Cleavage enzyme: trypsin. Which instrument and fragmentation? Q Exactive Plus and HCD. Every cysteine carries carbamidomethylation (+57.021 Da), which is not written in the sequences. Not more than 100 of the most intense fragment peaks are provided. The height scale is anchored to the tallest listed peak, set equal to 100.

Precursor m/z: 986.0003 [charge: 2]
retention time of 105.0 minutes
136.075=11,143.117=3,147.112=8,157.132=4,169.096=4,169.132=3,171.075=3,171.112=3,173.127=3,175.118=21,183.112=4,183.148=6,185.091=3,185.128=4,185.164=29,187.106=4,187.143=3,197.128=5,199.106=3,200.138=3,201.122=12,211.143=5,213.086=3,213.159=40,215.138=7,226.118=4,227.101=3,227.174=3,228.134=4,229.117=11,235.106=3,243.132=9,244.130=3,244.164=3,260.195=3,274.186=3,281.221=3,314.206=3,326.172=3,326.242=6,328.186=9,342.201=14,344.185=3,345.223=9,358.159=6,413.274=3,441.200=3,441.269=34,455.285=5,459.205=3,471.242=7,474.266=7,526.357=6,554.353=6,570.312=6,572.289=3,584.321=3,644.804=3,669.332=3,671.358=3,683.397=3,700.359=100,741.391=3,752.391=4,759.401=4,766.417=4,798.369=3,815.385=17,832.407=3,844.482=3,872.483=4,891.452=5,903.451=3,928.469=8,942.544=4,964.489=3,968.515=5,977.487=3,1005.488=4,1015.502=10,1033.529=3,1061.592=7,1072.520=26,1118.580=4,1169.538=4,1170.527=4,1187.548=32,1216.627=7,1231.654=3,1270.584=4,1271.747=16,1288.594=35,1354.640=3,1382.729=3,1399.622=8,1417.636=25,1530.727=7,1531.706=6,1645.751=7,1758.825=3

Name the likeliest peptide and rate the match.
  LVLDIETDGSIDPEEAVR, high, 99%

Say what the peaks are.
143.117 = internal-AV-CO | 171.112 = internal-AV | 173.127 = internal-SI-CO | 175.118 = y1 | 183.112 = internal-SI-H2O | 185.091 = internal-DP-CO | 185.164 = a2 | 199.106 = internal-PE-CO | 201.122 = internal-SI | 213.086 = internal-DP | 213.159 = b2 | 215.138 = internal-IE-CO | 227.101 = internal-PE | 229.117 = internal-LD | 243.132 = internal-IE | 274.186 = y2 | 326.172 = internal-IDP | 326.242 = b3 | 328.186 = internal-VLD | 342.201 = internal-LDI | 345.223 = y3 | 358.159 = internal-DIE | 413.274 = a4 | 441.269 = b4 | 459.205 = internal-DIET | 471.242 = internal-LDIE | 474.266 = y4 | 526.357 = a5 | 554.353 = b5 | 644.804 = y12^2+ | 683.397 = b6 | 700.359 = y6 | 815.385 = y7 | 928.469 = y8 | 977.487 = precursor-NH3^2+ | 1015.502 = y9 | 1072.520 = y10 | 1169.538 = y11-H2O | 1170.527 = y11-NH3 | 1187.548 = y11 | 1270.584 = y12-H2O | 1288.594 = y12 | 1399.622 = y13-H2O | 1417.636 = y13 | 1530.727 = y14 | 1645.751 = y15 | 1758.825 = y16

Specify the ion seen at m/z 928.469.
For m/z 928.469, the assignment is y8: the last 8 residues (IDPEEAVR), charge 1+.